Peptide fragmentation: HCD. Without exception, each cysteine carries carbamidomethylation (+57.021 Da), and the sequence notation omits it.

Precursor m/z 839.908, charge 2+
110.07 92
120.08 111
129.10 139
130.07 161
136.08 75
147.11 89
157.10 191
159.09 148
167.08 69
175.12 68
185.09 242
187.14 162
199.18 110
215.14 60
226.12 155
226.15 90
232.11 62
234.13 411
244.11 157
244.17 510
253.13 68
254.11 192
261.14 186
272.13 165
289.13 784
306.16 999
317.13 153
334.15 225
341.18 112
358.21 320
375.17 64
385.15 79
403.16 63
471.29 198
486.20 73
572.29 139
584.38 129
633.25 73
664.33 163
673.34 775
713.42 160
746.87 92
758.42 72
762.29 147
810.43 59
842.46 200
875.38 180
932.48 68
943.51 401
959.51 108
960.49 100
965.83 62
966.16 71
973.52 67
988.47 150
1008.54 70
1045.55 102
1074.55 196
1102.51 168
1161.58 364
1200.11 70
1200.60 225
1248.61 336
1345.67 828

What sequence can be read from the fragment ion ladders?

For precursor m/z 839.908 and charge 2+: neutral mass 1677.801 Da.

For the y series, read from the C-terminus and start from water plus a proton (19.018):
y1 147.11: +128.09 = K
y2 244.17: +97.06 = P
y3 358.21: +114.04 = N
y4 471.29: +113.08 = L/I
y5 584.38: +113.09 = L/I
y6 713.42: +129.04 = E
y7 842.46: +129.04 = E
y8 943.51: +101.05 = T
y9 1074.55: +131.04 = M
y10 1161.58: +87.03 = S
y11 1248.61: +87.03 = S
y12 1345.67: +97.06 = P
Beyond the last y ion, up to the whole peptide (MH+): 333.14 = a mass that would fit F + W

That gives <gap 333.14>PSSMTEELLNPK; these steps do not settle the rest. L stands for leucine or isoleucine, which have the same mass.

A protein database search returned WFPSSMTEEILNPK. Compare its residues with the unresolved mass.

- WF: calculated 333.148, observed 333.14
The peptide's calculated mass is 1677.807 Da.

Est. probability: 99%
Explained peaks: imm. F at 120.08, y1-H2O at 129.10, y1 at 147.11, PS-CO internal at 157.10, imm. W at 159.09, PS-H2O internal at 167.08, PS internal at 185.09, y2-H2O at 226.15, y2 at 244.17, PSS-H2O internal at 254.11, PSS internal at 272.13, a2 at 306.16, b2 at 334.15, y3-NH3 at 341.18, y3 at 358.21, PSSM internal at 403.16, y4 at 471.29, y10-H2O²⁺ at 572.29, y5 at 584.38, PSSMTE internal at 633.25, y12-H2O²⁺ at 664.33, y12²⁺ at 673.34, y6 at 713.42, y13²⁺ at 746.87, y7 at 842.46, y8 at 943.51, y9 at 1074.55, y10 at 1161.58, y11 at 1248.61, y12 at 1345.67